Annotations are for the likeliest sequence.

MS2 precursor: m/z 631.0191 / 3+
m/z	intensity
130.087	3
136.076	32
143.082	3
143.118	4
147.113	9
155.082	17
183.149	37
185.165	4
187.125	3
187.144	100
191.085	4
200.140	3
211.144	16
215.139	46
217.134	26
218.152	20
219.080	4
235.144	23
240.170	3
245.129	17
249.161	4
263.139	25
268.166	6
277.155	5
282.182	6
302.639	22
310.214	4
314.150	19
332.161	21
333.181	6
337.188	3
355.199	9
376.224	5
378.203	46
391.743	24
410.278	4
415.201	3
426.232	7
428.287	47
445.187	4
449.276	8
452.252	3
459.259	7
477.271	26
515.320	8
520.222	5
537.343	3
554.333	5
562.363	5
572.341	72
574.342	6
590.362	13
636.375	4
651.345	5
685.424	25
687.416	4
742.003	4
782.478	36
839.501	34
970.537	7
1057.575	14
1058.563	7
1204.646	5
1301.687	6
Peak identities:
y(1) 147.113
y(2) 218.152
y(4) 428.287
y(5) 515.320
y(6) 572.341
y(7) 685.424
y(8) 782.478
y(8)++ 391.743
y(9) 839.501
y(10) 970.537
y(11) 1057.575
y(12) 1204.646
y(13) 1301.687
y(13)++ 651.345
b(2) 215.139
b(3) 378.203
b(4) 477.271
b(5) 590.362
y(1)-NH3 130.087
y(2)-H2O 200.140
y(4)-H2O 410.278
y(5)-H2O++ 249.161
y(6)-H2O 554.333
b(4)-H2O 459.259
a(2) 187.144
a(4) 449.276
a(5) 562.363
int(GP) 155.082
int(IP-CO) 183.149
int(SM-CO) 191.085
int(IP) 211.144
int(PF-CO) 217.134
int(SM) 219.080
int(YV-CO) 235.144
int(PF) 245.129
int(YV) 263.139
int(GPI) 268.166
int(LY) 277.155
int(PLA) 282.182
int(VIP) 310.214
int(PFS-H2O) 314.150
int(PFS) 332.161
int(PIGS) 355.199
int(LYV) 376.224
int(PIGSP) 452.252
int(PFSMG) 520.222
immonium Y 136.076
ID: TLYVIPFSMGPIGSPLAK
ID confidence: secure, 99%
Mods: none | Monoisotopic mass: 1890.0325 Da | Share of listed intensity explained: 90% | Bonds covered: 15 of 17 | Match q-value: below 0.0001 | Stretches of unproven order: T1-L2, P15-L16

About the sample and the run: The sample was obtained from Echinococcus multilocularis. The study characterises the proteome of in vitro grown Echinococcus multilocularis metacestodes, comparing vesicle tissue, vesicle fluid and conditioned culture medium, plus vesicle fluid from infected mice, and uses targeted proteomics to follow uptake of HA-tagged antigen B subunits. Recorded for this sample: material: metacestode vesicle tissue; method: nanoLC C18, Q Exactive, data-dependent label-free. Proteins were proteolysed with trypsin. Precursor fragmentation: HCD.